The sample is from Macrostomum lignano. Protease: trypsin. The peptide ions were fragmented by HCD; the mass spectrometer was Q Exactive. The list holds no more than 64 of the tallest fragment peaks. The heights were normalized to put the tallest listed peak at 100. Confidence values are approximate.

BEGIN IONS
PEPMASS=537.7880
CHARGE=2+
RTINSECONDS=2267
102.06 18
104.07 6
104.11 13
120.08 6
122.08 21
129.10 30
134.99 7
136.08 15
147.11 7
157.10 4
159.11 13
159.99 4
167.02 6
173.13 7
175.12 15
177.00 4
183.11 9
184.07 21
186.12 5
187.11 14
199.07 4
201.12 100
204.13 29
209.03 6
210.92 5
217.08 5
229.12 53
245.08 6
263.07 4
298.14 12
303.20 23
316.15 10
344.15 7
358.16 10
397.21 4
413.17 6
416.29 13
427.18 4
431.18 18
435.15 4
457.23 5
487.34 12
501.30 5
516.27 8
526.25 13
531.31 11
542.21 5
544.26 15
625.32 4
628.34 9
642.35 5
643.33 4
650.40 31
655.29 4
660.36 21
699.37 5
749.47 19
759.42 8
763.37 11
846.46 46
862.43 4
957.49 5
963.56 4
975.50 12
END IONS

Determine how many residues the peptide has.
Residues: 10.

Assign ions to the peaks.
y1	147.11
y2	204.13
y3	303.20
y4	416.29
y5	531.31
y6	660.36
y7	759.42
y8	846.46
y9	975.50
b2	229.12
b3	316.15
b5	544.26
y1-H2O	129.10
y2-H2O	186.12
y2-NH3	187.11
y6-H2O	642.35
y6-NH3	643.33
y9-H2O	957.49
b3-H2O	298.14
b4-H2O	397.21
b5-H2O	526.25
a2	201.12
a5	516.27
int VG	157.10
int ES-H2O	199.07
int ES	217.08
int ED	245.08
int VED	344.15
int EDL	358.16
int SVED	431.18
int VEDL	457.23
immonium E	102.06

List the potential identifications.
VESVEDLVGK
Confidence: secure, 99%

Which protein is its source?
Electron transfer flavoprotein subunit beta (BOX15_Mlig000536g2, A0A267F3C7), residues 254 to 263 (other genes whose proteins hold it: 4).

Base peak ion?
The ion at m/z 201.12 is a2, corresponding to the first 2 residues (VE), charge 1+, minus CO.

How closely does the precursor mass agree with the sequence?
The deviation from the calculated m/z of 537.7875 is +0.9 ppm.

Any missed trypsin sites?
No missed cleavages.